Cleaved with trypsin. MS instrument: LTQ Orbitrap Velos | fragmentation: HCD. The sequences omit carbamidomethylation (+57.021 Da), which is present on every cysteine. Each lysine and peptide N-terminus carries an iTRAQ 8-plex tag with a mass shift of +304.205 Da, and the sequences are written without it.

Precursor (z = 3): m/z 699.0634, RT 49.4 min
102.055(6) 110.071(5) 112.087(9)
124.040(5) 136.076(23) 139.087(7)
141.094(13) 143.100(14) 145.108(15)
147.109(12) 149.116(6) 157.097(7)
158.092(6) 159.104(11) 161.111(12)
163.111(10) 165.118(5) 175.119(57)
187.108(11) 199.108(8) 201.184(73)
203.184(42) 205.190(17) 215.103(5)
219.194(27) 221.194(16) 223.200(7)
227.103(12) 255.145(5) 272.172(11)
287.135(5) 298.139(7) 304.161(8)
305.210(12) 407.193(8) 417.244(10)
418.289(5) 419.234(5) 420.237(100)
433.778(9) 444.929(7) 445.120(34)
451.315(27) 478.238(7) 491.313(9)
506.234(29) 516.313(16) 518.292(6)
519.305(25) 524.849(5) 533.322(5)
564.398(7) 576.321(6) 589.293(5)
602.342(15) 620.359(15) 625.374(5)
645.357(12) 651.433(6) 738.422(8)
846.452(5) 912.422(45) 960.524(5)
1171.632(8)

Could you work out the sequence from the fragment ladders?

Precursor m/z = 699.0634, charge = 3+, neutral mass = 2094.168 Da.

We read the y series from the C-terminus, starting from water plus a proton (19.018):
y1 175.119: +156.101 = R
y2 304.161: +129.042 = E
y3 417.244: +113.083 = L/I
y4 516.313: +99.069 = V
y5 645.357: +129.044 = E
Remaining mass between the last y ion and MH+: 1449.82 = an unassigned stretch

b series (read from the N-terminus; start 1.007, a proton):
b1 420.237: +419.230 = D with the terminal +304.21
b2 519.305: +99.068 = V
b3 620.359: +101.054 = T
b5 846.452: +226.093 = a gap consistent with E + P

Given the precursor mass, the b ion at 846.452 and the y ion at 645.357 break bonds that are 604.37 apart: an unassigned stretch

Sequence with mass gaps: DVT(226.093 Da)(604.37 Da)EVLER. Leu and Ile weigh the same, so both are written L.

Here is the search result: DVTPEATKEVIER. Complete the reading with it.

226.093 = PE (calculated 226.095)
604.37 = ATK[iTRAQ8plex] (calculated 604.385)
The peptide's calculated mass is 2094.178 Da.

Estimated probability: 99%
Ion assignments:
* 102.055 = immonium E
* 112.087 = immonium R-17
* 158.092 = y1-17
* 175.119 = y1
* 287.135 = y2-17
* 298.139 = int PEA
* 304.161 = y2
* 305.210 = cleaved tag
* 417.244 = y3
* 420.237 = b1
* 491.313 = a2
* 516.313 = y4
* 519.305 = b2
* 602.342 = b3-18
* 620.359 = b3
* 625.374 = y8^2
* 645.357 = y5
* 738.422 = y10^2
* 846.452 = b5
* 960.524 = int PEATKE